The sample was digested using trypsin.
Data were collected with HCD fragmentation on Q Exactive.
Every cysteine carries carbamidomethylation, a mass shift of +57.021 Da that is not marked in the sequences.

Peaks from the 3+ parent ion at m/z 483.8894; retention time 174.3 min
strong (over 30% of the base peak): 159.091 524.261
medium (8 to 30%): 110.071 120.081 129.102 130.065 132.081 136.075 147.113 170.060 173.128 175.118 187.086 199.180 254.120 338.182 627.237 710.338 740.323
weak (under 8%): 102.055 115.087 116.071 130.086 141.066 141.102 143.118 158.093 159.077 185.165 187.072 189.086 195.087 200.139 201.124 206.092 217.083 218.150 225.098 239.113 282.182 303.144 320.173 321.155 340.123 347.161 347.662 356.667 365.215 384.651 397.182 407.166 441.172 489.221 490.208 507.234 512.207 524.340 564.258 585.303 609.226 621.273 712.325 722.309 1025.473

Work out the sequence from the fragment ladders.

In neutral form, the 3+ precursor at m/z 483.8894 has a mass of 1448.646 Da.

y ions in order from the C-terminus, measured from water plus a proton (19.018):
y1 175.118: +156.100 = R
y2 338.182: +163.064 = Y
y3 524.261: +186.079 = W
y4 710.338: +186.077 = W
y(n) 1025.473: +315.135 = possibly E + W (order not shown)
MH+ - last y ion: 424.18 = a gap, not read here

b series, read from the N-terminus, beginning at a proton (1.007):
b(n) 187.072: +186.065 = possibly W, or A + D, or E + G (order not shown)
b(n) 512.207: +325.135 = a gap, not read here
b(n) 627.237: +115.030 = D
b(n) 740.323: +113.086 = L/I

Between the cleavages of b 187.072 and y 1025.473, by the precursor mass: 238.12 = possibly H + T (order not shown)
Between the cleavages of b 512.207 and y 1025.473, by the precursor mass: 87.02 = S

From these steps alone: <gap 186.065><gap 238.12>SDLWWYR. Leu and Ile weigh the same, so both are written L.

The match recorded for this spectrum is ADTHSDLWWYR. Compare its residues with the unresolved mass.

186.065 Da is AD, whose residues add up to 186.064.
238.12 Da is TH, whose residues add up to 238.107.
Total: 1448.647 Da calculated, 1448.646 Da from the precursor.

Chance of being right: 99%
Annotation: [(159.09, "W immonium"), (524.26, "y3"), (338.18, "y2"), (175.12, "y1"), (136.08, "Y immonium"), (627.24, "b6"), (110.07, "H immonium"), (740.32, "b7"), (254.12, "y3-NH3++"), (710.34, "y4"), (441.17, "int(DTHS)"), (239.11, "int(TH)"), (609.23, "b6-H2O"), (321.16, "y2-NH3"), (712.33, "a7"), (159.08, "a2"), (722.31, "b7-H2O"), (187.07, "b2"), (217.08, "int(DT)"), (158.09, "y1-NH3"), (320.17, "y2-H2O"), (1025.47, "y7"), (347.16, "y4-NH3++"), (340.12, "int(HSD)"), (407.17, "b4-H2O"), (507.23, "y3-NH3"), (512.21, "b5"), (225.10, "int(HS)"), (189.09, "int(DT-CO)")]